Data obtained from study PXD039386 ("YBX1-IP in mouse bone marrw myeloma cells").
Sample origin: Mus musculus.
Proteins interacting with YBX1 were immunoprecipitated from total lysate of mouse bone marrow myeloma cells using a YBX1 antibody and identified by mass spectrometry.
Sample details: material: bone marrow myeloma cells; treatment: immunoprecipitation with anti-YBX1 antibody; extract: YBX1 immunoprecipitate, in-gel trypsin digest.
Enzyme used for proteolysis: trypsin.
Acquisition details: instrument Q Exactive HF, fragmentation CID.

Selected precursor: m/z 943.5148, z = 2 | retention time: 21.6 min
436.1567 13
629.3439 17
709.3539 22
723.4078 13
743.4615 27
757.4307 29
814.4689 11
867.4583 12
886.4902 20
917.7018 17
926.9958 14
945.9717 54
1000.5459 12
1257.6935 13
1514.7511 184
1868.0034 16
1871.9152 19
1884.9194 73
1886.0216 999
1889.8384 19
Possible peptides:
1. [+57.0215]-MQLAKKEEELQAALAR (0.20)
2. M[+57.0215]QLAKKEEELQAALAR (0.10)
3. MQLAK[+57.0215]KEEELQAALAR (0.10)
4. another sequence or form (0.60)
Neutral mass: 1885.015 Da
Marked peaks under the best match: y9 = 1000.5459; y11 = 1257.6935; b5 = 629.3439; b6 = 757.4307; b7 = 886.4902; precursor = 1886.0216